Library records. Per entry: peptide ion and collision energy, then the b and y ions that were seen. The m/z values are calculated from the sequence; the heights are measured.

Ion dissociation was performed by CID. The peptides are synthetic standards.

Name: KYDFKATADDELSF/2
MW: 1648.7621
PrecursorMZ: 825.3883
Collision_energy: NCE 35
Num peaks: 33
253.118 6 y2
292.166 4 b2
366.202 4 y3
407.193 26 b3
463.243 1 b8++
495.245 4 y4
520.756 4 b9++
554.261 19 b4
578.269 14 b10++
610.272 5 y5
622.296 3 y11++
642.791 15 b11++
679.809 2 y12++
682.356 37 b5
699.333 83 b12++
725.299 14 y6
742.849 100 b13++
753.393 25 b6
761.341 7 y13++
796.336 10 y7
854.441 23 b7
897.384 10 y8
925.478 22 b8
968.421 12 y9
1040.505 40 b9
1096.516 11 y10
1155.532 29 b10
1243.584 46 y11
1284.574 16 b11
1358.611 13 y12
1397.658 17 b12
1484.690 2 b13
1521.674 15 y13

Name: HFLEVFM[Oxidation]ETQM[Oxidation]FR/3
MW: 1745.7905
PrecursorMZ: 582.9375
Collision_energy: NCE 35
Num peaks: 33
175.119 6 y1
235.115 1 y3++
285.135 8 b2
299.144 6 y4++
322.187 41 y2
349.668 18 y5++
387.203 23 b6++
398.219 3 b3
414.189 10 y6++
460.720 100 b7++
469.223 44 y3
487.707 51 y7++
525.242 40 b8++
527.261 20 b4
575.766 31 b9++
597.281 62 y4
610.776 5 y9++
626.330 78 b5
639.795 16 b10++
675.297 2 y10++
698.329 43 y5
713.312 74 b11++
773.398 91 b6
786.847 39 b12++
805.373 1 y12++
827.372 64 y6
920.433 24 b7
974.407 15 y7
1049.476 11 b8
1121.475 1 y8
1150.524 3 b9
1278.582 1 b10
1425.618 1 b11

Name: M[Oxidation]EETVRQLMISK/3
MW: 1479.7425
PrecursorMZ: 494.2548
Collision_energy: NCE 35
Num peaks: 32
147.113 4 y1
174.118 1 y3++
234.145 10 y2
239.638 2 y4++
277.085 13 b2
296.180 5 y5++
347.229 15 y3
360.210 3 y6++
381.676 9 b6++
406.128 11 b3
438.260 34 y7++
445.705 18 b7++
478.269 35 y4
487.794 25 y8++
502.247 5 b8++
507.176 3 b4
538.318 50 y9++
591.353 11 y5
602.840 100 y10++
606.244 10 b5
624.310 9 b10++
667.361 61 y11++
667.826 61 b11++
719.412 8 y6
762.345 3 b6
875.513 2 y7
890.404 3 b7
974.582 1 y8
1003.488 2 b8
1075.629 1 y9
1134.528 1 b9
1204.672 1 y10

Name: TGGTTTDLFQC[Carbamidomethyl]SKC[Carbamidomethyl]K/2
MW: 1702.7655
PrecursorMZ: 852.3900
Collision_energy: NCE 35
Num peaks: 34
307.143 20 y2
317.146 2 b4
418.193 2 b5
435.238 7 y3
479.218 3 y7++
519.241 4 b6
522.270 18 y4
535.760 3 y8++
593.273 3 y9++
634.268 23 b7
643.797 7 y10++
682.301 51 y5
694.321 34 y11++
699.322 2 b13++
744.845 25 y12++
747.352 9 b8
773.355 57 y13++
779.337 7 b14++
801.866 26 y14++
810.360 44 y6
894.420 8 b9
957.428 84 y7
1022.479 9 b10
1070.512 100 y8
1182.510 4 b11
1185.539 49 y9
1269.542 7 b12
1286.587 36 y10
1387.634 17 y11
1397.637 13 b13
1488.682 1 y12
1545.704 1 y13
1557.667 3 b14
1602.725 1 y14

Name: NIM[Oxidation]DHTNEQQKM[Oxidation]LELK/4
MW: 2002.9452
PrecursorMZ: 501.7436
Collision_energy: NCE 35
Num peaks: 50
147.113 2 y1
195.123 1 y3++
228.134 36 b2
260.197 47 y2
302.509 1 y7+++
314.131 3 b5++
325.183 2 y5++
345.195 4 y8+++
364.655 2 b6++
375.170 7 b3
388.209 5 y9+++
389.231 5 y6++
389.239 5 y3
421.677 14 b7++
426.224 4 y10+++
453.260 10 y7++
459.906 14 y11+++
486.198 56 b8++
490.197 11 b4
501.550 1 b12+++
502.324 1 y4
505.593 2 y12+++
517.289 9 y8++
539.245 9 b13+++
543.935 29 y13+++
550.227 7 b9++
581.810 12 y9++
582.259 54 b14+++
614.257 12 b10++
627.255 3 b5
630.641 100 y15+++
638.832 13 y10++
649.359 6 y5
678.304 6 b11++
689.356 12 y11++
728.303 4 b6
751.822 5 b12++
757.885 5 y12++
777.454 18 y6
808.364 10 b13++
842.346 1 b7
872.885 6 b14++
905.512 4 y7
945.458 1 y15++
971.389 1 b8
1033.571 1 y8
1099.447 1 b9
1162.614 1 y9
1227.506 1 b10
1355.601 1 b11

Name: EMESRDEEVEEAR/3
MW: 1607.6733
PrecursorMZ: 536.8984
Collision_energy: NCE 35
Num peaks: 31
175.119 4 y1
188.103 1 y3++
246.156 10 y2
252.624 6 y4++
261.090 1 b2
302.158 27 y5++
317.137 1 b5++
366.680 6 y6++
375.199 29 y3
390.133 1 b3
431.201 2 y7++
439.171 2 b7++
477.165 3 b4
488.715 3 y8++
503.693 4 b8++
504.241 100 y4
553.227 3 b9++
566.765 4 y9++
603.310 39 y5
610.281 21 y10++
633.266 1 b5
674.802 19 y11++
682.270 4 b11++
717.788 2 b12++
732.352 14 y6
740.323 1 y12++
748.293 3 b6
861.395 1 y7
877.336 1 b7
976.422 1 y8
1006.378 1 b8

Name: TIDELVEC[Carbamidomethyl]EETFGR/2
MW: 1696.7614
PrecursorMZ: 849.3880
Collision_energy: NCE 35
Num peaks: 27
330.166 4 b3
379.209 15 y3
459.209 5 b4
480.257 26 y4
514.211 1 y8++
563.745 1 y9++
572.293 10 b5
609.299 17 y5
620.287 1 y10++
671.361 16 b6
684.809 1 y11++
738.342 15 y6
742.322 11 y12++
798.864 1 y13++
800.404 11 b7
898.372 43 y7
960.434 6 b8
1027.415 100 y8
1089.477 9 b9
1126.483 51 y9
1218.519 15 b10
1239.567 14 y10
1319.567 12 b11
1368.610 4 y11
1466.635 9 b12
1483.637 11 y12
1523.657 4 b13

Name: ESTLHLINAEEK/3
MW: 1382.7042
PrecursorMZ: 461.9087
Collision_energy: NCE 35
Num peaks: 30
147.113 1 y1
203.103 1 y3++
217.082 1 b2
238.621 1 y4++
276.155 3 y2
284.640 1 b5++
295.643 14 y5++
341.182 1 b6++
352.185 4 y6++
397.724 1 b7++
405.198 5 y3
408.727 2 y7++
431.214 1 b4
476.235 11 y4
477.256 26 y8++
490.264 1 b9++
533.798 10 y9++
554.785 1 b10++
568.273 1 b5
584.322 8 y10++
590.278 100 y5
619.307 1 b11++
627.838 1 y11++
681.357 1 b6
703.362 2 y6
794.441 1 b7
816.446 1 y7
908.484 1 b8
953.505 1 y8
979.521 1 b9

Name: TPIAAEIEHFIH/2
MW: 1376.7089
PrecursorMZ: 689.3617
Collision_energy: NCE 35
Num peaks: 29
199.108 1 b2
269.161 9 y2
312.192 17 b3
383.229 19 b4
398.211 5 y6++
416.229 19 y3
454.266 11 b5
462.732 1 y7++
481.751 13 b9++
498.251 8 y8++
533.769 15 y9++
553.288 37 y4
555.285 26 b10++
583.309 22 b6
590.311 51 y10++
611.827 3 b11++
638.838 34 y11++
682.331 11 y5
696.393 4 b7
795.415 35 y6
825.435 16 b8
924.457 37 y7
962.494 18 b9
995.495 61 y8
1066.532 54 y9
1109.563 22 b10
1179.616 14 y10
1222.647 100 b11
1276.668 1 y11

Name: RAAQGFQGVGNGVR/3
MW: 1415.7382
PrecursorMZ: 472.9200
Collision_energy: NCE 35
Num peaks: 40
166.108 1 y3++
175.119 6 y1
214.124 1 b4++
223.130 1 y4++
228.146 1 b2
242.635 2 b5++
251.640 1 y5++
274.187 3 y2
299.183 2 b3
301.174 6 y6++
316.169 19 b6++
329.685 14 y7++
331.209 8 y3
380.198 33 b7++
393.714 13 y8++
408.709 15 b8++
427.241 8 b4
445.252 21 y4
458.243 100 b9++
467.249 5 y9++
484.263 14 b5
486.754 22 b10++
495.759 3 y10++
502.273 85 y5
543.776 6 b11++
572.286 7 b12++
595.307 5 y12++
601.342 25 y6
621.821 20 b13++
630.826 2 y13++
631.331 15 b6
658.363 45 y7
759.390 8 b7
786.422 9 y8
816.411 6 b8
915.480 1 b9
972.501 1 b10
990.512 1 y10
1086.544 1 b11
1189.607 1 y12

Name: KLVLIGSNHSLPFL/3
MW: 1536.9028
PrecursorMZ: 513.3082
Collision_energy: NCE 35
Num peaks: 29
171.131 1 b3++
242.186 1 b2
279.170 1 y2
284.215 1 b5++
341.255 1 b3
356.242 1 b7++
357.203 1 y6++
376.223 18 y3
413.263 1 b8++
454.339 1 b4
457.740 1 y8++
481.793 1 b9++
486.251 1 y9++
489.307 1 y4
525.309 1 b10++
542.793 1 y10++
567.423 1 b5
576.339 1 y5
581.851 62 b11++
624.444 1 b6
630.377 7 b12++
703.911 100 b13++
711.476 1 b7
825.519 1 b8
827.441 1 y7
914.473 1 y8
971.495 1 y9
1049.610 1 b10
1162.694 1 b11

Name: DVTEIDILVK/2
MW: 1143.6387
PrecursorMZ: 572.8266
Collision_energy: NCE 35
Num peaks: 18
215.103 23 b2
246.181 8 y2
294.192 1 y5++
316.150 10 b3
359.265 8 y3
415.255 1 y7++
445.193 11 b4
465.779 54 y8++
472.349 5 y4
558.277 14 b5
587.376 23 y5
673.304 5 b6
700.460 40 y6
786.388 8 b7
829.503 26 y7
899.472 15 b8
930.551 100 y8
998.540 21 b9